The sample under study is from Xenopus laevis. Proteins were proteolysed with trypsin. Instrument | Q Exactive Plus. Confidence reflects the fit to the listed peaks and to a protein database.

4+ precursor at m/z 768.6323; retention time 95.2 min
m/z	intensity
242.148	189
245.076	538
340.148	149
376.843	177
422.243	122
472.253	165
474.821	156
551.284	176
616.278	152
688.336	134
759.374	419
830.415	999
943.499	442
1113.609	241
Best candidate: EDLQDM[Oxidation]FIVHTIEEIEGLIAAHEQFK
Reliability: good
Modifications: oxidation on M6
Calculated monoisotopic mass: 3070.4958 Da
Share of listed intensity explained: 88%
Neutral mass: 3070.500 Da
Cleavage: one end was not made by the enzyme
Peak annotations: 422.243 y3+ | 551.284 y4+ | 688.336 y5+ | 759.374 y6+ | 830.415 y7+ | 943.499 y8+ | 472.253 y8++ | 1113.609 y10+ | 245.076 b2+ | 340.148 b3-H2O+ | 242.148 internal LQ